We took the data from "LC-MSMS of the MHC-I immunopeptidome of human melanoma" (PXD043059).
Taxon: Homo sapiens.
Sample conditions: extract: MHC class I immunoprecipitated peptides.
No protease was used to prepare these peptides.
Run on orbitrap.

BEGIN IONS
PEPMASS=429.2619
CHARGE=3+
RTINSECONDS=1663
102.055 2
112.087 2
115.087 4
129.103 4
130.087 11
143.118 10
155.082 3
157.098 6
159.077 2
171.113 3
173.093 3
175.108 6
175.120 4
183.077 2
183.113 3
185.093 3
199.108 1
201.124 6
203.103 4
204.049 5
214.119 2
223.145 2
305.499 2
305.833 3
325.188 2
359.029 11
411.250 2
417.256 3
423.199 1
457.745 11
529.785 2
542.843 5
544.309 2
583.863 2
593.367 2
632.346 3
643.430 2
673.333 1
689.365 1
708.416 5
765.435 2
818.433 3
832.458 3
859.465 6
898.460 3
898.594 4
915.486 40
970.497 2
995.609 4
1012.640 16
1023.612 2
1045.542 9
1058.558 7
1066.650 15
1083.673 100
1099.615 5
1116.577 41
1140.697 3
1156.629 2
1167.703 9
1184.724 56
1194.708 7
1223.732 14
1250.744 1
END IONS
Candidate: TTANVRIIKNR
Reliability: 99%
Modified residues: none; Theoretical neutral mass: 1284.7626 Da; Precursor mass error: +1.0 ppm; Matched intensity: 47%; Source protein: RNA-binding protein 6 (RBM6, P78332); Location: 683-693
Identified fragments:
- 112.087: R-NH3 immonium
- 155.082: internal TA-H2O
- 173.093: internal TA
- 175.108: a2
- 175.120: y1
- 185.093: b2-H2O
- 203.103: b2
- 214.119: internal NV
- 417.256: y3
- 583.863: y10-H2O++
- 643.430: y5
- 898.594: y7
- 995.609: y8-NH3
- 1012.640: y8
- 1066.650: y9-NH3
- 1083.673: y9
- 1167.703: y10-NH3
- 1184.724: y10